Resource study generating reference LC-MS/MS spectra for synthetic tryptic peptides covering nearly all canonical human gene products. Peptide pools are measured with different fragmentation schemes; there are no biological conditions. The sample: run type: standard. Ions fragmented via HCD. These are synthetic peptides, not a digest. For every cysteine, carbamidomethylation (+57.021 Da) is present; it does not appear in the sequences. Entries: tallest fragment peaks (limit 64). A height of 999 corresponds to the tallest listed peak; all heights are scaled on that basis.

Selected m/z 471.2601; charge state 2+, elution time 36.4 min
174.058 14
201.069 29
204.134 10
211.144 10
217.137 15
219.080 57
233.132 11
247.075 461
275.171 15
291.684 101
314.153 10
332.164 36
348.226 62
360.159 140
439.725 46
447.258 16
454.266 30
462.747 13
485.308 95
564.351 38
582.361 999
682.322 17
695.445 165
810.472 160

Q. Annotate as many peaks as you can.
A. 204.134 -> y2, 211.144 -> int IP, 219.080 -> a2, 247.075 -> b2, 275.171 -> y3, 291.684 -> y6 2+, 332.164 -> a3, 348.226 -> y7 2+, 360.159 -> b3, 462.747 -> p-NH3 2+, 485.308 -> y5, 582.361 -> y6, 695.445 -> y7, 810.472 -> y8

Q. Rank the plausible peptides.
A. MDIPPLAGK (0.99)

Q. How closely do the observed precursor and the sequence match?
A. Calculation gives m/z 471.2599, hence an error of +0.5 ppm.

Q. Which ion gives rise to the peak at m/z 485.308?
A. The ion y5 gives the peak at m/z 485.308; it corresponds to the last 5 residues (PLAGK), charge 1+.

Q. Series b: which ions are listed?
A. b2 and b3.

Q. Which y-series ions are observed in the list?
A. y2, y3, y5, y6, y7 and y8.